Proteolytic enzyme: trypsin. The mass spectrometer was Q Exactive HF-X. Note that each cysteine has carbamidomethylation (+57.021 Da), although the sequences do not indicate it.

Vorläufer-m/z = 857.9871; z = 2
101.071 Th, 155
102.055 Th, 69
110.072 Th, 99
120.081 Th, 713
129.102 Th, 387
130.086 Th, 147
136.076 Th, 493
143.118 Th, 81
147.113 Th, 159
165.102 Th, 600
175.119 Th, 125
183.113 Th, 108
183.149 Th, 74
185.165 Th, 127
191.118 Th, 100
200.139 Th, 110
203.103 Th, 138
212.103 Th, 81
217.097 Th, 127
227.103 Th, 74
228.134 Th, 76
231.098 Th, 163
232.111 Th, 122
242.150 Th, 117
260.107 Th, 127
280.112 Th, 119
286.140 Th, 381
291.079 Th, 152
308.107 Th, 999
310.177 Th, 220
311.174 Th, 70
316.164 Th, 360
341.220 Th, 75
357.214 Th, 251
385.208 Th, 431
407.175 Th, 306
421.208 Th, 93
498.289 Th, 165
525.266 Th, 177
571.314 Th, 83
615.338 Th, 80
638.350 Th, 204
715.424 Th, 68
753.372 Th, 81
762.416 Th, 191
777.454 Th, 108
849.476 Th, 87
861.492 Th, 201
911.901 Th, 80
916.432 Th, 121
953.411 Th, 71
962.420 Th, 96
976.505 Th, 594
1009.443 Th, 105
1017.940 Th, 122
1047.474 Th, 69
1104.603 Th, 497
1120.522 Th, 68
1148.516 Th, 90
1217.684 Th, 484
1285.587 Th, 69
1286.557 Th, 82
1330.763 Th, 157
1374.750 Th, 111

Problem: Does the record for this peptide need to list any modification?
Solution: Nope.

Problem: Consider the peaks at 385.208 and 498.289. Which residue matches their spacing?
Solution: Gap of 113.081 observed, consistent with residue mass 113.084 for leucine or isoleucine (L/I).

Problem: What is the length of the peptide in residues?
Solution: 16 residues.

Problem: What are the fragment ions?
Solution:
175.119 y1
762.416 y7
976.505 y9
1104.603 y10
1217.684 y11
1330.763 y12
715.424 y13 2+
286.140 b3
385.208 b4
498.289 b5
143.118 a2
357.214 a4
849.476 parent-NH3 2+
101.071 imm(Q)

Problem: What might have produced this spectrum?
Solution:
1. GIDVILKDVTTQGLSR | 99%

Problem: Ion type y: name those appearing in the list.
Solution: y1, y7, y9, y10, y11, y12 and y13.

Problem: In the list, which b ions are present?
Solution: b3, b4 and b5.

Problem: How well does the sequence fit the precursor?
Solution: Against the calculated m/z of 857.9885, the error is -1.7 ppm.

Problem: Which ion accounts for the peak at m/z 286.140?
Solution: You are looking at b3 at m/z 286.140, which corresponds to the first 3 residues (GID), charge 1+.